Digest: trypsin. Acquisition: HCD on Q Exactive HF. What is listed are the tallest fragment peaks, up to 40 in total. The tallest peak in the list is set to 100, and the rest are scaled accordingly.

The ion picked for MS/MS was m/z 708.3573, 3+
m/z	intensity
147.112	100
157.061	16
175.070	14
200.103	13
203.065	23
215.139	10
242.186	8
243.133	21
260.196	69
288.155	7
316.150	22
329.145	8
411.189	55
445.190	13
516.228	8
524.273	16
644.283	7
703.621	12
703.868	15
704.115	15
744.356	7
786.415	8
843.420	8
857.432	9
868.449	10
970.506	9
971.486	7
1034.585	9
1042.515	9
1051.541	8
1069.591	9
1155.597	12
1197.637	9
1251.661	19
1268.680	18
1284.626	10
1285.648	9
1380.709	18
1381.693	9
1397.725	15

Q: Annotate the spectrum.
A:
mz,ion
147.11,y1
175.07,a2
200.10,internal AQ
203.07,b2
215.14,internal LE-28
242.19,y2-18
243.13,internal LE
260.20,y2
288.16,a3
316.15,b3
329.15,internal EAQ
411.19,y3
445.19,b4
516.23,b5
524.27,y4
644.28,b6
1051.54,y8
1251.66,y10
1380.71,y11

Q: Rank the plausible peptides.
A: SDLEAQVESLREELLC[Trioxidation]LK, 0.90

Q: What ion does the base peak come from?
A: The ion y1 accounts for m/z 147.112: the last residue (K), charge 1+.

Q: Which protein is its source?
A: Keratin, type I cuticular Ha4 (Krt34, Q9D646, Mus musculus), residues 174 to 191.

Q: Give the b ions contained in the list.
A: b2, b3, b4, b5 and b6.